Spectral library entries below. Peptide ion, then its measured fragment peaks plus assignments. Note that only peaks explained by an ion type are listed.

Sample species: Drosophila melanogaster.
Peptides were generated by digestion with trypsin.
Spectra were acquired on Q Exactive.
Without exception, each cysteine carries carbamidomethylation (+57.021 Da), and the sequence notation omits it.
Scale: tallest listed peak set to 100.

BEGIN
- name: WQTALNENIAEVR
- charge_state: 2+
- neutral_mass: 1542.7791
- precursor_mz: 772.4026
  Ion m/z intensity       Ion
 1229.640       100       y11
  944.481        39        y8
  159.091        37     imm W
 1057.556        27        y9
  315.145        26        b2
 1128.590        26       y10
  298.117        21    b2-NH3
  274.187        15        y2
  701.391        13        y6
  830.437        13        y7
  474.264        12        y4
  175.119        11        y1
 1340.670         7   y12-NH3
  670.351         6 y12-H2O 2+
 1212.621         4   y11-NH3
  230.115         4 internal QT
  416.191         4        b3
END
Confidence: very likely, 90%

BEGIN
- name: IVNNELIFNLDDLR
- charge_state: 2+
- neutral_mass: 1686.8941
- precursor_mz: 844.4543
  Ion m/z intensity       Ion
  892.452       100        y7
 1005.535        74        y8
 1118.619        53        y9
  288.203        34        y2
  745.386        26        y6
  185.165        24        a2
  120.081        17     imm F
  358.135        16 internal NNE
  570.289        14        b5
  229.093        12 internal NN
  553.262        12    b5-NH3
  403.229        12        y3
  175.119        12        y1
  471.220        11 internal NNEL
 1361.707        10       y11
 1475.732        10       y12
  213.160         9        b2
 1247.660         9       y10
  327.203         7        b3
  244.093         7 internal NE
  518.253         6        y4
  666.344         6    b6-NH3
  216.098         5 internal NE-CO
  631.336         5        y5
  357.175         5 internal NEL
  457.204         4 internal VNNE
  214.118         3 internal VN
  102.055         3     imm E
  727.367         3    y6-H2O
  683.368         3        b6
END
Confidence: near certain, 99%

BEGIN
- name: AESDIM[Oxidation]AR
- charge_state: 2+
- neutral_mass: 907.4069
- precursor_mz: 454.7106
  Ion m/z intensity       Ion
  708.336       100        y6
  644.340        72  y6-CH4SO
  173.093        67        a2
  201.087        36        b2
  506.277        26        y4
  102.056        22     imm E
  393.192        17        y3
  442.278        15  y4-CH4SO
  175.120        15        y1
  621.298        14        y5
  246.157        12        y2
  329.194         8  y3-CH4SO
  557.304         5  y5-CH4SO
  819.363         4    y7-H2O
  311.153         2     y5 2+
  158.093         2    y1-NH3
END
Confidence: near certain, 99%

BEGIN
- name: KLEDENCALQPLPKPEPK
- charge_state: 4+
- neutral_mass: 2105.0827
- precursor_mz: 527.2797
  Ion m/z intensity       Ion
  905.544       100        y8
 1016.578        51    y9-NH3
  695.408        34        y6
  244.165        28        y2
  129.102        26    y1-H2O
  470.261        14        y4
  226.155        13    y2-H2O
  242.149        12 internal LQ
  729.342        12        b6
  508.300        11 y9-H2O 2+
  371.229         9        b3
  662.385         9 internal PLPKPE
  133.043         9 imm C(cam)
  183.149         8 internal PL-CO
  452.249         8    y4-H2O
  486.254         8        b4
  615.294         8        b5
  211.143         7 internal PL
  101.070         7     imm Q
  102.055         7     imm E
  242.186         5        b2
  147.113         5        y1
  365.178         4     b6 2+
  157.134         4 internal AL-CO
  185.128         3 internal AL
  348.208         3     y6 2+
  245.078         3 internal ED
  943.373         3    b8-NH3
  130.086         2    y1-NH3
END
Confidence: near certain, 99%

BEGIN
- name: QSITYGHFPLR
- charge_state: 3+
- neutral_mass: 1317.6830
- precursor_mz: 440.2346
  Ion m/z intensity       Ion
  120.081       100     imm F
  175.119        99        y1
  110.072        69     imm H
  434.228        49 prec-H2O 3+
  136.076        47     imm Y
  385.256        44        y3
  101.070        28        a1
  726.397        18        y6
  363.705        16     y6 2+
  288.202        15        y2
  495.760        13     y8 2+
  532.324        12        y4
END
Confidence: near certain, 99%

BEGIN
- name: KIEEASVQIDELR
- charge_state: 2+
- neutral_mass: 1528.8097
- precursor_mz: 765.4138
  Ion m/z intensity       Ion
 1529.817       100      prec
 1289.658        18 y11 isotope
 1288.643        17       y11
  959.507        12        y8
 1030.542        11        y9
  757.403         7        b7
 1159.574         7       y10
  242.187         6        b2
  288.202         4        y2
  872.478         4        y7
  417.248         3        y3
  756.901         3 prec-NH3 2+
  773.415         2        y6
  330.127         2 internal EEA
END
Confidence: near certain, 99%